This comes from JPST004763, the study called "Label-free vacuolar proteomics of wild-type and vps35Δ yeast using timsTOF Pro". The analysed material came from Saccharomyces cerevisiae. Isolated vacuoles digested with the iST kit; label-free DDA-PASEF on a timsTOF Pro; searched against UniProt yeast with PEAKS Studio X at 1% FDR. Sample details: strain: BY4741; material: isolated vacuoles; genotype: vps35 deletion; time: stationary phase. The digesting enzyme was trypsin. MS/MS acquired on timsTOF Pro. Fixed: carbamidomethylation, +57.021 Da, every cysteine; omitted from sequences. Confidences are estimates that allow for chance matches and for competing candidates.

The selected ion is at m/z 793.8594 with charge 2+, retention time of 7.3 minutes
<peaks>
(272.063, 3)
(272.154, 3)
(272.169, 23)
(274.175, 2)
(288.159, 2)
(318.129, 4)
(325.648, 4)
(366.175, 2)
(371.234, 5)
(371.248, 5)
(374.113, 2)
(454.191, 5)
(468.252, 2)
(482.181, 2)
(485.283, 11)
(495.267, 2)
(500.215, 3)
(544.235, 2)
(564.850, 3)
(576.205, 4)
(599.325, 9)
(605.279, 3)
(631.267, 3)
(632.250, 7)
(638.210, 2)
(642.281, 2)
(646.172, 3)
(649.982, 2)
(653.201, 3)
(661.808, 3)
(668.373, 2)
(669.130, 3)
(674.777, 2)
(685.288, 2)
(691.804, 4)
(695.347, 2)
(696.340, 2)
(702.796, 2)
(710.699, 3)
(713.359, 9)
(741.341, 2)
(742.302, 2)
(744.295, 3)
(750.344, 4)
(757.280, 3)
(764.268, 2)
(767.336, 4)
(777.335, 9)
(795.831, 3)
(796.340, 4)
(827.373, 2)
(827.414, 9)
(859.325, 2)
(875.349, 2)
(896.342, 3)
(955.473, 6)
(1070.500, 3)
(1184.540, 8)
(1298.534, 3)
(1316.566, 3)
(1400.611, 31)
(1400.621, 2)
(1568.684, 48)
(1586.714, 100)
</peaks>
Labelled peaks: y2 +PR 272.169 | y3 +V 371.234 | y4 +N 485.283 | y5 +N 599.325 | y6 +N 713.359 | y7 +N 827.414 | y8 +Q 955.473 | y9 +D 1070.500 | y10 +N 1184.540 | y12 +TD 1400.611 | y13²⁺ +V 750.344 | b3 +SVT 288.159 | b6 +DND 632.250 | y4-NH3 468.252 | y6-NH3 696.340 | y12-H2O²⁺ 691.804 | y13-H2O²⁺ 741.341 | b7-H2O 742.302 | b12-NH3 1298.534 | prec 1586.714
Match: SVTDNDQNNNNVPR
Posterior probability: 99%
Modified residues: none | Monoisotopic mass: 1585.7081 Da | Error: -2.4 ppm | Share of listed intensity explained: 58% | Bonds covered: 12 of 13 | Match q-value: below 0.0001 | Protein match: Activatory protein CHA4 (CHA4, P43634) | Residues: 25-38 | Measured neutral mass: 1585.704 Da